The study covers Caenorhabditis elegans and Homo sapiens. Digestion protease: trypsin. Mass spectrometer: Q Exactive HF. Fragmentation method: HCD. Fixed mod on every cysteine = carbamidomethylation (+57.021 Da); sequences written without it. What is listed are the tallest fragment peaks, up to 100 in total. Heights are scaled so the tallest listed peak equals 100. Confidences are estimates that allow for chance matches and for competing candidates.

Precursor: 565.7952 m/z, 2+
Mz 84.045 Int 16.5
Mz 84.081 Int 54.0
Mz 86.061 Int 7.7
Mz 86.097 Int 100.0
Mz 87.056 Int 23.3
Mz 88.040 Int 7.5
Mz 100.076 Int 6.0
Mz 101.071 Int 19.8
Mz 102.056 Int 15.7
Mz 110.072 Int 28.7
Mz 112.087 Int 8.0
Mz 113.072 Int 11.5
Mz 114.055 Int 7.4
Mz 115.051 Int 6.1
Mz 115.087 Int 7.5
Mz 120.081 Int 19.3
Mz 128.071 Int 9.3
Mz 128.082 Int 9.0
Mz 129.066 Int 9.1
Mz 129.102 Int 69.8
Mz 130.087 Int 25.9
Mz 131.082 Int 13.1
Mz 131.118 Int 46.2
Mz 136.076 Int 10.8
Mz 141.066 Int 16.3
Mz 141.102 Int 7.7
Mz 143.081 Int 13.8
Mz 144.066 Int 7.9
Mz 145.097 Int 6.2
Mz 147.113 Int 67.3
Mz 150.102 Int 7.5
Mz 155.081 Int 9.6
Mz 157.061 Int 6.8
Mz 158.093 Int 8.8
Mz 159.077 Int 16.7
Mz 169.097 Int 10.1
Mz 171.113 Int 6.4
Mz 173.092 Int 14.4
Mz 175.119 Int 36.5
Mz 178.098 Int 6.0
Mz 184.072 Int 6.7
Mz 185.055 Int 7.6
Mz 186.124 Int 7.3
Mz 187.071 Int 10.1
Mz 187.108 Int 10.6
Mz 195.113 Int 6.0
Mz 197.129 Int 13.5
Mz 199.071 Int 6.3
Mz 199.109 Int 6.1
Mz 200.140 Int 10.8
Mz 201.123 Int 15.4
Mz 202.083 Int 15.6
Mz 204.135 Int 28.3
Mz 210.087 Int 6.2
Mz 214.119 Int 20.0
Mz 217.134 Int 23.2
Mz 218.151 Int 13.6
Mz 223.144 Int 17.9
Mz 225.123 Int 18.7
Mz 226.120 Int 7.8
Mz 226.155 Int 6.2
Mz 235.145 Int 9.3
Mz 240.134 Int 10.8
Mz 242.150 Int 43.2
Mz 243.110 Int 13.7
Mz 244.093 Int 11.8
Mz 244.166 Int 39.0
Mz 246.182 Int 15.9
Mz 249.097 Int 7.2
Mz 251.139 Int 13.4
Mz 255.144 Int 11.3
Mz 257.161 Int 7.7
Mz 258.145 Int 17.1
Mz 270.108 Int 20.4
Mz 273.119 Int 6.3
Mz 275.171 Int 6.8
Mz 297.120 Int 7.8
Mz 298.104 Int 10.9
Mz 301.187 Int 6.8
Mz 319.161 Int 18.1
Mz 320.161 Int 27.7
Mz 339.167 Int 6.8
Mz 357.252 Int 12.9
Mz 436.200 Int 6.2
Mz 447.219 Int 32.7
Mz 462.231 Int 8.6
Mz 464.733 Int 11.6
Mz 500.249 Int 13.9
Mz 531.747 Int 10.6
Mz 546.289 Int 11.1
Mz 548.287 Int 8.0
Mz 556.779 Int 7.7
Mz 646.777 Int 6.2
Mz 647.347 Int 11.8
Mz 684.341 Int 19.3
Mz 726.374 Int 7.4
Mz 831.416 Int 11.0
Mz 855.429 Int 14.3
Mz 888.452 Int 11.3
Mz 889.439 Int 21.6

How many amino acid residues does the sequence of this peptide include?
11 residues in total.

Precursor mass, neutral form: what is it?
It is 1129.576 Da, since (m/z − 1.00728) × 2 gives that value.

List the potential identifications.
LQNQTVGADGK
Assignment confidence: near certain

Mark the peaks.
m/z 84.045: immonium Q-NH3
m/z 84.081: immonium K-NH3
m/z 86.097: immonium L/I
m/z 87.056: immonium N
m/z 88.040: immonium D
m/z 101.071: immonium Q
m/z 129.102: y1-H2O
m/z 130.087: y1-NH3
m/z 147.113: y1
m/z 186.124: y2-H2O
m/z 187.108: y2-NH3
m/z 204.135: y2
m/z 225.123: b2-NH3
m/z 240.134: internal TVG-H2O
m/z 242.150: b2
m/z 244.093: internal GAD
m/z 258.145: internal TVG
m/z 319.161: y3
m/z 339.167: b3-NH3
m/z 447.219: y5
m/z 500.249: y10-H2O 2+
m/z 546.289: y6
m/z 889.439: y9

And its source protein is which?
Mitochondrial glutamate carrier 1 (slc-25a18.1, Q93540, Caenorhabditis elegans), residues 37 to 47.

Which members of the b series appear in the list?
b2.

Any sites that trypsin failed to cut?
It has none.

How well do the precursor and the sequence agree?
Computed m/z 565.7937, giving +2.7 ppm error.